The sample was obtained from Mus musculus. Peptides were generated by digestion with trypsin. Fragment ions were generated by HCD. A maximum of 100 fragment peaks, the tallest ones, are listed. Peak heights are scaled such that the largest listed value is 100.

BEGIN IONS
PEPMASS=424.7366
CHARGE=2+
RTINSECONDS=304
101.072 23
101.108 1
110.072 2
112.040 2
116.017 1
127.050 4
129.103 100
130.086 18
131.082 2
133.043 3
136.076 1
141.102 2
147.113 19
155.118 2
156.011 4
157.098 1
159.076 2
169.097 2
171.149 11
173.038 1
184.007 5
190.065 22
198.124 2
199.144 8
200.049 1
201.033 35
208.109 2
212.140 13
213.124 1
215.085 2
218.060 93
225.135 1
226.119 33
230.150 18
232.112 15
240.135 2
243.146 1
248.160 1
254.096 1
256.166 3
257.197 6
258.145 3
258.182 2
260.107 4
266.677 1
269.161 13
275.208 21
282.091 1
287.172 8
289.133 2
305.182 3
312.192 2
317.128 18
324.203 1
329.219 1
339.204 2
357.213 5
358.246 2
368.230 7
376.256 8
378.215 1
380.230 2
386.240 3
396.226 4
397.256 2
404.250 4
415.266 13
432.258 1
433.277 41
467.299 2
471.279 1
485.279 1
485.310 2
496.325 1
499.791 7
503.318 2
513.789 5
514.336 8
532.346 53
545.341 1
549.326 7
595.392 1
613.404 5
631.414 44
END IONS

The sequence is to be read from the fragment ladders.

The precursor has m/z 424.7366 and charge 2+, which gives a neutral mass of 847.459 Da.

For the y series, read from the C-terminus and start from water plus a proton (19.018):
y1 147.113: +128.095 = K
y2 275.208: +128.095 = K
y3 376.256: +101.048 = T
y4 433.277: +57.021 = G
y5 532.346: +99.069 = V
y6 631.414: +99.068 = V
From the last y ion up to MH+: 217.05 = a gap consistent with C(+57.02) + G

Here is the b series, read from the N-terminus and starting from a proton (1.007):
b2 218.060: +217.053 = a gap consistent with C(+57.02) + G
b3 317.128: +99.068 = V

Together the steps give <217.053>VVGTKK, with each open stretch written as its mass.

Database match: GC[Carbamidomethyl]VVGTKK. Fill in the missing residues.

GC[Carbamidomethyl] accounts for the 217.053 gap (calc. 217.052).
Whole peptide: calculated 847.459 Da, measured 847.459.

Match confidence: very high, 99%
Peak annotations:
mz,ion
101.11,imm(K)
129.10,y1-18
130.09,y1-17
131.08,int GT-28
133.04,imm(C(cam))
147.11,y1
157.10,int VG
159.08,int GT
171.15,int VV-28
190.07,a2
199.14,int VV
200.05,b2-18
212.14,int TK-18
218.06,b2
230.15,int TK
232.11,int C[Carbamidomethyl]V-28
240.14,int VGT-18
256.17,int VVG
257.20,y2-18
258.15,int VGT
258.18,y2-17
260.11,int C[Carbamidomethyl]V
266.68,y5^2
269.16,int GTK-18
275.21,y2
287.17,int GTK
289.13,a3
317.13,b3
357.21,int VVGT
358.25,y3-18
376.26,y3
386.24,int VGTK
396.23,y7^2
415.27,y4-18
433.28,y4
514.34,y5-18
532.35,y5
613.40,y6-18
631.41,y6